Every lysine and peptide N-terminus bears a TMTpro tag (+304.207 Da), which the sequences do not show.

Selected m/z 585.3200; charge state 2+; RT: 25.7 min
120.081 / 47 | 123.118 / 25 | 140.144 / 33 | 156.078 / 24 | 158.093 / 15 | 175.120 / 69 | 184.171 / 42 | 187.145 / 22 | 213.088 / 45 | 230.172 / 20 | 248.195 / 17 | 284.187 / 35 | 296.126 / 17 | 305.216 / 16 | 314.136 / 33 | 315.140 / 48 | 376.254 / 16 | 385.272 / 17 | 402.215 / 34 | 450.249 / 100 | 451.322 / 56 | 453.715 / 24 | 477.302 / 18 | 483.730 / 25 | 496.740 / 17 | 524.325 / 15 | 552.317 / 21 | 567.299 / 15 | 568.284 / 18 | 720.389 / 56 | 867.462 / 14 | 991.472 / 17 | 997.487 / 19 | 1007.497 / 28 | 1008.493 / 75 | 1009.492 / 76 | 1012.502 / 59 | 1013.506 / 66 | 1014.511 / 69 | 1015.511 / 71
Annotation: 175.120 y1; 450.249 y3; 376.254 b1; 477.302 b2; 720.389 b4; 867.462 b5; 158.093 y1-NH3; 120.081 F immonium; 305.216 whole tag
Leading candidate: ATQDFQR
Confidence in the match: near certain
Mods: only the fixed ones
Chemical formula: C44[13C]7H81N13[15N]2O16
Calculated monoisotopic mass: 1168.6161 Da
Error: +8.0 ppm
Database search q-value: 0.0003
Organism: Mus musculus
Precursor neutral mass: 1168.625 Da
Stretches of unproven order: Q3-D4

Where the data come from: This sample is of Mus musculus origin. Protein cleavage by trypsin. The instrument was Orbitrap Exploris 480, and the fragmentation method was HCD.